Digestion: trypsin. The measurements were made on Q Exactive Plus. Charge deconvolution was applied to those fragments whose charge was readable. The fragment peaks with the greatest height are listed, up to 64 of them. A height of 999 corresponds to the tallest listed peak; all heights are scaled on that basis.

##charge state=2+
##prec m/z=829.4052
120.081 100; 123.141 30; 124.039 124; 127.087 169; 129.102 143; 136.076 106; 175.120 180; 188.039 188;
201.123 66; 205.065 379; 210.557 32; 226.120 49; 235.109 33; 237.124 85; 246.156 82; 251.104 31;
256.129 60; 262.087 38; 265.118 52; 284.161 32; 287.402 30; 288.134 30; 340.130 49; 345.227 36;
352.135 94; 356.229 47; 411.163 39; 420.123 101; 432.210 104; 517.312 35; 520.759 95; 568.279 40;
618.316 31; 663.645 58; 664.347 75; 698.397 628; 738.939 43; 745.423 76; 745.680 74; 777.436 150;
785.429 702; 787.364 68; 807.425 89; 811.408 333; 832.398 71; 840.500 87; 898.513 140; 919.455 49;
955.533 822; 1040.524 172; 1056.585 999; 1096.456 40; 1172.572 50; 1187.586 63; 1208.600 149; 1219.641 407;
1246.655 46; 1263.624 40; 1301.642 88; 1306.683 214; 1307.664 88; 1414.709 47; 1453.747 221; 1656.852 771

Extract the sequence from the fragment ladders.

For precursor m/z 829.4052 and charge 2+: neutral mass 1656.796 Da.

y ladder, starting at 19.018 for water plus a proton, read from the C-terminus:
y1 175.120: +156.102 = R
y2 246.156: +71.036 = A
y3 345.227: +99.071 = V
y(n) 698.397: +353.170 = an unread stretch
y(n) 785.429: +87.032 = S
y(n) 898.513: +113.084 = L/I
y(n) 955.533: +57.020 = G
y(n) 1056.585: +101.052 = T
y(n) 1219.641: +163.056 = Y
y(n) 1306.683: +87.042 = S
y(n) 1453.747: +147.064 = F
Delta mass, final y ion to intact peptide (MH+): 204.06 = a gap that fits G + M(+15.99) (order open)

Series: b; read from: N-terminus; start: a proton (1.007):
b2 205.065: +204.058 = a gap that fits G + M(+15.99) (order open)
b3 352.135: +147.070 = F

So far the sequence reads {204.058}FSYTGLS{353.170}VAR, with masses in place of the unread parts. L = Leu or Ile.

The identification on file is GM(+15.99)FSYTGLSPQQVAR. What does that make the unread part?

- GM(+15.99): calculated 204.057, observed 204.058
- PQQ: calculated 353.170, observed 353.170
Calculated mass 1656.793 Da; observed 1656.796 Da.

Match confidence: secure
Fragment assignments: {"y10": 1056.585, "y9": 955.533, "y7": 785.429, "y6": 698.397, "y11": 1219.641, "b2": 205.065, "y13": 1453.747, "y12": 1306.683, "y1": 175.120, "y8": 898.513, "immonium Y": 136.076, "immonium F": 120.081, "b3": 352.135, "int YT-CO": 237.124, "y2": 246.156, "int LS": 201.123, "int YT": 265.118, "int PQ": 226.120, "y3": 345.227, "int FS": 235.109, "int SY": 251.104, "b3-CH4SO": 288.134}